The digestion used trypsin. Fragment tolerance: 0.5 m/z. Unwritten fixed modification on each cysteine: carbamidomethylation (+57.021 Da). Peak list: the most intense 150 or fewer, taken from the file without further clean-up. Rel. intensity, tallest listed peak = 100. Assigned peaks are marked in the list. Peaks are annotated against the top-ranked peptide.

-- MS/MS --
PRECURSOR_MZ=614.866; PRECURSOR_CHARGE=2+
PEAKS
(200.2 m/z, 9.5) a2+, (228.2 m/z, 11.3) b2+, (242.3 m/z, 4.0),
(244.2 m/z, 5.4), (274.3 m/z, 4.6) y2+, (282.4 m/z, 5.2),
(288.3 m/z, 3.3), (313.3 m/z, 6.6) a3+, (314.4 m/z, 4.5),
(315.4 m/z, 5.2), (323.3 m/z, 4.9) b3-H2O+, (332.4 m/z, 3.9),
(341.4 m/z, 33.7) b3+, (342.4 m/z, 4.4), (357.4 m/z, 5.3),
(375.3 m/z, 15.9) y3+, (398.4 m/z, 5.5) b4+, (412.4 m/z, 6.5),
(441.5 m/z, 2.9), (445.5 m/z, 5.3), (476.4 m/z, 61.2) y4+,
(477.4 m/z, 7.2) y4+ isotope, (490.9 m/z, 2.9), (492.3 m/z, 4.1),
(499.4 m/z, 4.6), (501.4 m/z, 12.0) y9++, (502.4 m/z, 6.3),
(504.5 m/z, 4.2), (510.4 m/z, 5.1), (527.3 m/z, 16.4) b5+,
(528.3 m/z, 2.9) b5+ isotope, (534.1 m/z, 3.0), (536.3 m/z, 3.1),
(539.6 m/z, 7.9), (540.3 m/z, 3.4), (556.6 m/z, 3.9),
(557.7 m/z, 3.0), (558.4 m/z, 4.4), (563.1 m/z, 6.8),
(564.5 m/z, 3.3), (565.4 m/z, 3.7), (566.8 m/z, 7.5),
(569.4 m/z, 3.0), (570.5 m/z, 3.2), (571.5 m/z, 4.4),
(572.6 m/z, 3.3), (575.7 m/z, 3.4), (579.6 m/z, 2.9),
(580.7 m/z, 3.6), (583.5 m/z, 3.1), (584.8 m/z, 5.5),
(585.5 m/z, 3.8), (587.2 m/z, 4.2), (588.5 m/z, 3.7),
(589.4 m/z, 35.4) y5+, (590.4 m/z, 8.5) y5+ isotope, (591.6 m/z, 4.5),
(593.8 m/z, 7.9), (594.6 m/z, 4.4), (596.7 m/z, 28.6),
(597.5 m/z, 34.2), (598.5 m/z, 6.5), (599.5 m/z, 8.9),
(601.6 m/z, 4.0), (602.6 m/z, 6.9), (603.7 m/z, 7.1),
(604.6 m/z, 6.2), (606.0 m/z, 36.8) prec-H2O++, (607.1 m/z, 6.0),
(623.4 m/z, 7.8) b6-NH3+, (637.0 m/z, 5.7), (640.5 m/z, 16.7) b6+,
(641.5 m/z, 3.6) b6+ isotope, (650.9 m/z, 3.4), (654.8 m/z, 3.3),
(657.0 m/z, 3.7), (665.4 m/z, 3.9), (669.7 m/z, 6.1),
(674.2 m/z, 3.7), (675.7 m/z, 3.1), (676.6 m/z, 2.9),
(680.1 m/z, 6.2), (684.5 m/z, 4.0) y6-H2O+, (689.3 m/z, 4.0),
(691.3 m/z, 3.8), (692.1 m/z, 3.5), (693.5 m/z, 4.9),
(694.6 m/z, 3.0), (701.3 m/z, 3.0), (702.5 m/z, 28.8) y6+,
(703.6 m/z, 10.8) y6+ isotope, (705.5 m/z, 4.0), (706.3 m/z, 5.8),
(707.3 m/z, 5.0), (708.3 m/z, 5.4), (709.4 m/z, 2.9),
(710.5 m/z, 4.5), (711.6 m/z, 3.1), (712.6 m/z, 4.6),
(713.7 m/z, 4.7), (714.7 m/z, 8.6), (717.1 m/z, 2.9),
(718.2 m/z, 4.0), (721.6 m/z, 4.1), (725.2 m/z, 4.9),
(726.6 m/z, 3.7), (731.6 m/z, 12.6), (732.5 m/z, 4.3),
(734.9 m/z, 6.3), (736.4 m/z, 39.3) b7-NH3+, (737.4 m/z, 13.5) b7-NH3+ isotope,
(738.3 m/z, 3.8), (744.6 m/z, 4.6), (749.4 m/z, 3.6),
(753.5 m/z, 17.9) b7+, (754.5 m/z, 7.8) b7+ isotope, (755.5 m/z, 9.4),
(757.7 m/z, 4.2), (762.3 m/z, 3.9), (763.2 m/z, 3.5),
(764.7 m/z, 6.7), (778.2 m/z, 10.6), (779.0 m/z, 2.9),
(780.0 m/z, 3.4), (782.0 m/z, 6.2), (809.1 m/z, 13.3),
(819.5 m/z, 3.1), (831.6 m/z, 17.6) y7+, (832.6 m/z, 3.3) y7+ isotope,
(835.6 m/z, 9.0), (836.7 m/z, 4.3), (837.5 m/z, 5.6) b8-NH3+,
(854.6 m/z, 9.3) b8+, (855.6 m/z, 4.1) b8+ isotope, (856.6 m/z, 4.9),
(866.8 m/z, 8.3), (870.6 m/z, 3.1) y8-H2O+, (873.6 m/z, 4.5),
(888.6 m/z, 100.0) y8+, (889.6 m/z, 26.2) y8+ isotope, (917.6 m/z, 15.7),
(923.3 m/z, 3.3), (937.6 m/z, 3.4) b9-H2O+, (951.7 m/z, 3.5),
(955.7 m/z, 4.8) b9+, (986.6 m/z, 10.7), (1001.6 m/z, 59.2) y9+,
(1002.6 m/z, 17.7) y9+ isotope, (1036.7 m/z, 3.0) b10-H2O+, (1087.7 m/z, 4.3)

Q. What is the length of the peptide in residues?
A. 11 residues in total.

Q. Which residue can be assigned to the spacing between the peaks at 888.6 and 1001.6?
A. Between the peaks lies a gap of 113.0, matching leucine or isoleucine (L/I), for which the residue mass is 113.1.

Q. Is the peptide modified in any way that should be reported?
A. None to report.

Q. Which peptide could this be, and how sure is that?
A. NLLGEILTTVR (confident)

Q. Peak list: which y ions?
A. y2, y3, y4, y5, y6, y7, y8 and y9.